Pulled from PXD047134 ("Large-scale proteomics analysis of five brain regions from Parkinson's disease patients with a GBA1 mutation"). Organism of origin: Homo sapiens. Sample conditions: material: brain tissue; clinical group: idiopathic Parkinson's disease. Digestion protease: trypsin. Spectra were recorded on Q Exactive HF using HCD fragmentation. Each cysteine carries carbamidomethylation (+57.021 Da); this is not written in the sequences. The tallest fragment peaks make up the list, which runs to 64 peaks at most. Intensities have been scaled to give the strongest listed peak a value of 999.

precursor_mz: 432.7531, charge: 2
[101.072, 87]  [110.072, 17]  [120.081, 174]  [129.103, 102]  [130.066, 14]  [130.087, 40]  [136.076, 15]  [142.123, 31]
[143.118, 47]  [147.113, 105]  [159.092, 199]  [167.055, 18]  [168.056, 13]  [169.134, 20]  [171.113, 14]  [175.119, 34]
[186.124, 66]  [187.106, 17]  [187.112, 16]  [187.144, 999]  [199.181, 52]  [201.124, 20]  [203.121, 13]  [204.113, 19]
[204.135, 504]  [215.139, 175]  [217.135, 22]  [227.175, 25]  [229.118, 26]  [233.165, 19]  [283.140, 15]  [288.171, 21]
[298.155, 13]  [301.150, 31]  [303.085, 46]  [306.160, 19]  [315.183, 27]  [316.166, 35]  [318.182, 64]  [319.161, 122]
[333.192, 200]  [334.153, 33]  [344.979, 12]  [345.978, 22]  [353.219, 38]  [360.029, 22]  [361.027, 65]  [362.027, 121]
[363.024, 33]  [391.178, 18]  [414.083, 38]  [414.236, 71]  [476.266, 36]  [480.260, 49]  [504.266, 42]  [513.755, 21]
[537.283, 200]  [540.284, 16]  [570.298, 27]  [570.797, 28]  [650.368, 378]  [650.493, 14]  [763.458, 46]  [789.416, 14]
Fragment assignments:
120.081 imm(F)
129.103 y1-H2O+
130.087 y1-NH3+
143.118 LG-CO internal
147.113 y1+
159.092 imm(W)
171.113 LG internal
187.144 a2+
199.181 LL-CO internal
215.139 b2+
227.175 LL internal
306.160 FW-CO internal
315.183 y2-H2O+
316.166 y2-NH3+
318.182 LGF internal
333.192 y2+
334.153 FW internal
391.178 GFW internal
480.260 y3+
537.283 y4+
650.368 y5+
763.458 y6+
Best match: TLLGFWK [99%]
Modifications: none; Chemical formula: C44H65N9O9; Calculated mass: 863.4905 Da; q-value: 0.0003; Precursor neutral mass: 863.492 Da; Residues the ladder does not order: none